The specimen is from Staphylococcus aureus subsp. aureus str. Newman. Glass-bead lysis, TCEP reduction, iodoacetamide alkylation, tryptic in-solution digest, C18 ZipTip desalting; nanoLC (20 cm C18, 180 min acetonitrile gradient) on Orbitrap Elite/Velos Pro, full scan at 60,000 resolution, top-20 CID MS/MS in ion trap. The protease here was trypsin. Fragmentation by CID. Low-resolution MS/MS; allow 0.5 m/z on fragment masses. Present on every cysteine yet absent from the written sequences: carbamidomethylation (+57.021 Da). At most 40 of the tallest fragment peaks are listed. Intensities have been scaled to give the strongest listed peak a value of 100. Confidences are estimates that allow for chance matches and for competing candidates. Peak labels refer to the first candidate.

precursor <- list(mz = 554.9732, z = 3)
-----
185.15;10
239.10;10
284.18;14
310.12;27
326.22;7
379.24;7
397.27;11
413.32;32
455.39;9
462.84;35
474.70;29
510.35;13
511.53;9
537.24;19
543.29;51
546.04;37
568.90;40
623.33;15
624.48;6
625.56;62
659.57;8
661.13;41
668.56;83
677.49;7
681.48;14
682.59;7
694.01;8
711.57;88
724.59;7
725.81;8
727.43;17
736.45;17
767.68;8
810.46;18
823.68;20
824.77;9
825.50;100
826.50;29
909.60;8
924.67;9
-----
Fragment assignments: {"y(2) +YK": 310.12, "y(4)²⁺ +KE": 284.18, "y(6) +NE": 810.46, "y(7) +V": 909.60, "y(7)²⁺": 455.39, "y(9)²⁺ +NI": 568.90, "y(10)²⁺ +L": 625.56, "y(11)²⁺ +A": 661.13, "y(12)²⁺ +T": 711.57, "y(12)³⁺": 474.70, "b(12)²⁺": 677.49, "b(3)-NH3": 326.22, "b(4)-NH3": 397.27, "b(5)-NH3": 510.35, "b(6)-H2O": 623.33, "b(7)-H2O": 736.45, "b(12)-H2O²⁺": 668.56, "b(6)-H2O iso1": 624.48}
Ranking:
- QITALNIVNEKEYK (0.99)
PTMs: none | Chemical formula: C74H123N19O24 | Monoisotopic mass: 1661.8988 Da | Explained intensity: 52% | Cleavages seen: 8 of 13 | Taxon: Staphylococcus aureus | Residues the ladder does not order: Q1-I2, N6-I7, N9-E10, K11-E12, Y13-K14